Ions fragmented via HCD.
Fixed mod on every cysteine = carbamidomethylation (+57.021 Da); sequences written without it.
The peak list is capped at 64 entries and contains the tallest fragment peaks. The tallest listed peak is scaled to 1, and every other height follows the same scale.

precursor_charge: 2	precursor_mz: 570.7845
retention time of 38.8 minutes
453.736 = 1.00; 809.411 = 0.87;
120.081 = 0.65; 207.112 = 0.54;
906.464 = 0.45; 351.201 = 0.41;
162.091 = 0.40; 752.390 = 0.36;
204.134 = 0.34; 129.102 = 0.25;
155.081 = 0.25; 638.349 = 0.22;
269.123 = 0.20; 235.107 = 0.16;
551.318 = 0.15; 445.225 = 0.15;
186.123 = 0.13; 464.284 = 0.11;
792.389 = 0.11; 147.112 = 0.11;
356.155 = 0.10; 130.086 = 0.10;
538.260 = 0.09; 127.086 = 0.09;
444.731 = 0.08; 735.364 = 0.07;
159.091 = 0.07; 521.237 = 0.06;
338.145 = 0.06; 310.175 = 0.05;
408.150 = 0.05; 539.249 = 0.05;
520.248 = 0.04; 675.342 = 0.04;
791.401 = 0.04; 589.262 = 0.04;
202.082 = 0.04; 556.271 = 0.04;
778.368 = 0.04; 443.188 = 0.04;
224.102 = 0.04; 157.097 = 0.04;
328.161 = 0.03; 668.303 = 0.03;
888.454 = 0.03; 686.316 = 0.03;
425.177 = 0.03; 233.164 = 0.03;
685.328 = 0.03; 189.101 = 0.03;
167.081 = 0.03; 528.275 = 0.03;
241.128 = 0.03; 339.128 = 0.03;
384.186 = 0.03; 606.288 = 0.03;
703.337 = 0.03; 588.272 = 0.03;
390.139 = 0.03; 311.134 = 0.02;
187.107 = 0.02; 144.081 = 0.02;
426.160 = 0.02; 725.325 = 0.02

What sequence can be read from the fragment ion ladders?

For precursor m/z 570.7845 and charge 2+: neutral mass 1139.554 Da.

The y ions, taken from the C-terminus, build up from water plus a proton (19.018):
y1 147.112: +128.094 = K
y2 204.134: +57.022 = G
y3 351.201: +147.067 = F
y4 464.284: +113.083 = L/I
y5 551.318: +87.034 = S
y6 638.349: +87.031 = S
y7 752.390: +114.041 = N
y8 809.411: +57.021 = G
y9 906.464: +97.053 = P
What is left from the last y ion to MH+: 234.10 = possibly A + Y, or F + S, or H + P (order not shown)

Partial sequence: <gap 234.10>PGNSSLFGK. Any L could be I.

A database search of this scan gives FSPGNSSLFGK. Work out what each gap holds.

FS weighs 234.100, for the gap of 234.10.
Its calculated mass is 1139.561 Da, and the precursor gives 1139.554.

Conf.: 99%
Matched peaks:
- y1+ +K, 147.112
- y2+ +G, 204.134
- y3+ +F, 351.201
- y4+ +L, 464.284
- y5+ +S, 551.318
- y6+ +S, 638.349
- y7+ +N, 752.390
- y8+ +G, 809.411
- y9+ +P, 906.464
- y9++, 453.736
- b2+ +FS, 235.107
- y1-H2O+, 129.102
- y1-NH3+, 130.086
- y2-H2O+, 186.123
- y2-NH3+, 187.107
- y7-NH3+, 735.364
- y8-H2O+, 791.401
- y8-NH3+, 792.389
- y9-H2O+, 888.454
- y9-H2O++, 444.731
- y9-NH3++, 445.225
- a2+, 207.112
- internal PG-CO, 127.086
- internal PG, 155.081
- internal NS, 202.082
- internal PGN, 269.123
- internal SPGN, 356.155
- internal PGNSS, 443.188
- internal PGNSSL, 556.271
- Imm-F, 120.081